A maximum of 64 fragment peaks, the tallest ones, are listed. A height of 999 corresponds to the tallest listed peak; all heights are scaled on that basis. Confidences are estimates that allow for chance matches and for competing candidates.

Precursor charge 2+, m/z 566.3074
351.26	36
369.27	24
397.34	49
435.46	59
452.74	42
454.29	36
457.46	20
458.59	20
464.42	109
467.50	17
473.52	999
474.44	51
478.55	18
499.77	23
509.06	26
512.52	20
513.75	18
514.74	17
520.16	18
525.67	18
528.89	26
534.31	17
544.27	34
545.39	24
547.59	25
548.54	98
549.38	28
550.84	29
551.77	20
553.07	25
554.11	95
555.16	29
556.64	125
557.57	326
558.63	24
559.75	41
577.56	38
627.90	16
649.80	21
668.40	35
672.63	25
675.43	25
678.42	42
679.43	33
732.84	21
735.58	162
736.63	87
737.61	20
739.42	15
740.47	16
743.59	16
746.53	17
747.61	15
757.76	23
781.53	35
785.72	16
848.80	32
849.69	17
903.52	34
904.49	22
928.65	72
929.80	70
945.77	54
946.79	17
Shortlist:
1. DAPIGTLLM(ox)GK: 99%
Theoretical neutral mass: 1130.6005 Da | Precursor mass error: -0.3 ppm | Cleavages seen: 6 of 10 | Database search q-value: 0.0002 | Order taken from the database: D1-A2, P3-I4, M9-K11
Labelled peaks: {"y9²⁺": 473.52, "precursor-H2O²⁺": 557.57, "y7": 735.58, "y4": 464.42, "y7 M+1": 736.63, "y9": 945.77, "b4": 397.34, "y6": 678.42, "y5": 577.56, "b5": 454.29, "y3": 351.26, "b8": 781.53, "b7": 668.40, "a4": 369.27, "y9 M+1": 946.79}

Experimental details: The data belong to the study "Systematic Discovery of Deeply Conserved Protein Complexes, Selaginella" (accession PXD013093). Taxonomy: Selaginella moellendorffii. Experimental condition: run type: fraction series; material: green tissue; extract: native protein extract, size exclusion chromatography; fraction: SEC fraction 06. The proteins had been digested by trypsin. Instrument = Orbitrap Fusion Lumos. Low-resolution MS/MS; allow 0.5 m/z on fragment masses.